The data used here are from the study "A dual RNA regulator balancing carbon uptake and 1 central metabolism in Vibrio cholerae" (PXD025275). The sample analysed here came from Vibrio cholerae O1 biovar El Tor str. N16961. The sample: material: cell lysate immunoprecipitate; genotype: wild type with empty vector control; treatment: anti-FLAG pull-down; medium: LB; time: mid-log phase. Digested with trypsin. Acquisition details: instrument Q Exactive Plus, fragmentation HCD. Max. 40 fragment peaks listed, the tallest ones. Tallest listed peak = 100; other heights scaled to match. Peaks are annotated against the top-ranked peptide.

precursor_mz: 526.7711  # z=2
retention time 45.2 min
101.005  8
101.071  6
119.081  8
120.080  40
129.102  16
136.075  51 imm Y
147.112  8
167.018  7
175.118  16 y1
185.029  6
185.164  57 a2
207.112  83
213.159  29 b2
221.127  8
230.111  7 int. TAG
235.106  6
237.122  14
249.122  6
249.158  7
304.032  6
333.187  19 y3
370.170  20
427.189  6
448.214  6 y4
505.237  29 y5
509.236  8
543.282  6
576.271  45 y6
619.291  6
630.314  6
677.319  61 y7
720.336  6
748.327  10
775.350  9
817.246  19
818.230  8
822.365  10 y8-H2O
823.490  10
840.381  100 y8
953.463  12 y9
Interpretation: VLYTAGDASR
Estimated confidence: 99%
Modified residues: none; Chemical formula: C45H73N13O16; Monoisotopic mass: 1051.5298 Da; Backbone bonds with an ion: 8 of 9; Measured neutral mass: 1051.528 Da; Stretches of unproven order: A8-S9